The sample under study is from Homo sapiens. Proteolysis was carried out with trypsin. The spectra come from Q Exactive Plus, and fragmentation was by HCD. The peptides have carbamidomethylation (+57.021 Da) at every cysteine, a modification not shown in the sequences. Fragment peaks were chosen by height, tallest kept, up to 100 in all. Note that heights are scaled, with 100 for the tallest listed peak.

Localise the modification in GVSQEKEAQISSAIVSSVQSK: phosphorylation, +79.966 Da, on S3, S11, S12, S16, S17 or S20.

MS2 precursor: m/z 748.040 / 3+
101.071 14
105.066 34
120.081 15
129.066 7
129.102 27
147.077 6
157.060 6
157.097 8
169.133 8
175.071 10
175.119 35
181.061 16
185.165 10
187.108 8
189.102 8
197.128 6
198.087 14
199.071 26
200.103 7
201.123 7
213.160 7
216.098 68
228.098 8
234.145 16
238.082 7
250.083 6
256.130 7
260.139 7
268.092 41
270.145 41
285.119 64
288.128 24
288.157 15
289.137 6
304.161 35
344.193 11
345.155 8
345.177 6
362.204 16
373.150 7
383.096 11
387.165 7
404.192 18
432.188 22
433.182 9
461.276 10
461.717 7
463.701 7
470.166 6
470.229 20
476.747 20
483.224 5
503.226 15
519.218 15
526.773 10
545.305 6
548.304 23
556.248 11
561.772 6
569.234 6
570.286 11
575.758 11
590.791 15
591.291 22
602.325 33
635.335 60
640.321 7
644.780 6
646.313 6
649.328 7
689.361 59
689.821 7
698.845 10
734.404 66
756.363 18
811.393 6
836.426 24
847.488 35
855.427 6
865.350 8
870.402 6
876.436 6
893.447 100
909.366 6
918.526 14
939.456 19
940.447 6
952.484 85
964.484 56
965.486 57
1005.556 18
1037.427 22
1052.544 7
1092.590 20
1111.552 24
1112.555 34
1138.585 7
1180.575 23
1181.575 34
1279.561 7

Judged by b(9)²⁺ at 519.218, b(9) at 1037.427 and y(11) at 1092.590, the fit is to S3 and not to S11. y(10) at 1005.556, b(9) at 1037.427 and y(11) at 1092.590 will fit S3 but will not fit S12. The observation of y(6) at 635.335, y(7) at 734.404 and y(8) at 847.488 is consistent with S3 and inconsistent with S16. The modification is located at S3, i.e. GVS[Phospho]QEKEAQISSAIVSSVQSK.

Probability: 0.99
Peak assignments:
101.071  immonium Q
129.102  a(2)
157.097  b(2)
234.145  y(2)
270.145  int(ISS-H2O)
288.157  int(ISS)
344.193  y(3)-H2O
345.177  y(3)-NH3
362.204  y(3)
461.276  y(4)
470.229  b(9)-H3PO4²⁺
483.224  b(5)-H3PO4
519.218  b(9)²⁺
526.773  b(10)-H3PO4²⁺
548.304  y(5)
570.286  b(11)-H3PO4²⁺
575.758  b(10)²⁺
635.335  y(6)
649.328  b(13)-H3PO4²⁺
734.404  y(7)
811.393  b(8)-H3PO4
847.488  y(8)
909.366  b(8)
918.526  y(9)
939.456  b(9)-H3PO4
1005.556  y(10)
1037.427  b(9)
1052.544  b(10)-H3PO4
1092.590  y(11)